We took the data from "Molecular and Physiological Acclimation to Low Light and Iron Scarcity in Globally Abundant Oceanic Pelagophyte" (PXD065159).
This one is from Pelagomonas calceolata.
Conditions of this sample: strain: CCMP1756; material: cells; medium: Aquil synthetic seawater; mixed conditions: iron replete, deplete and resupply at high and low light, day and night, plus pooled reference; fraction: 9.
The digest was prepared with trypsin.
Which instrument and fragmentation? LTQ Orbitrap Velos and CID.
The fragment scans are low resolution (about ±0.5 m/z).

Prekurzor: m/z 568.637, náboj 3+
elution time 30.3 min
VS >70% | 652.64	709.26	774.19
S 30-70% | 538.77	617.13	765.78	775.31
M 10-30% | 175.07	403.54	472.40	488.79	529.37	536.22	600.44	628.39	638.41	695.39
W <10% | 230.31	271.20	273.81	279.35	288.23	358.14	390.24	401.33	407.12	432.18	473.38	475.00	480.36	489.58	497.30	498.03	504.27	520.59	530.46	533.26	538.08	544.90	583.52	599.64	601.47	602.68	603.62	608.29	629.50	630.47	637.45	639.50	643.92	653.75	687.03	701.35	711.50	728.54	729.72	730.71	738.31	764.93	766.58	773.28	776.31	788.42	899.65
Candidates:
#1 (+229.16)-C(+57.02)RVC(+57.02)GNQQAIIR (0.99)
Elemental formula: C66[13C]4H123N24[15N]O20S2
Calculated monoisotopic mass: 1702.8922 Da
Explained intensity: 49%
Bonds covered: 8 of 11
Protein match: RelA/SpoT domain-containing protein (PECAL_4P24640, A0A8J2SQB9)
Measured neutral mass: 1702.889 Da
Order taken from the database: R2-C4, G5-N6
Peak assignments:
- 175.07: y1
- 271.20: y2-NH3
- 288.23: y2
- 390.24: b1
- 401.33: y3
- 403.54: b4²⁺
- 472.40: y4
- 473.38: y4 isotope
- 488.79: b6²⁺
- 529.37: b2-NH3
- 600.44: y5
- 601.47: y5 isotope
- 617.13: b8²⁺
- 628.39: b3-NH3
- 652.64: b9²⁺
- 709.26: b10²⁺
- 728.54: y6
- 765.78: b11²⁺
- 788.42: b4-NH3
- 899.65: y8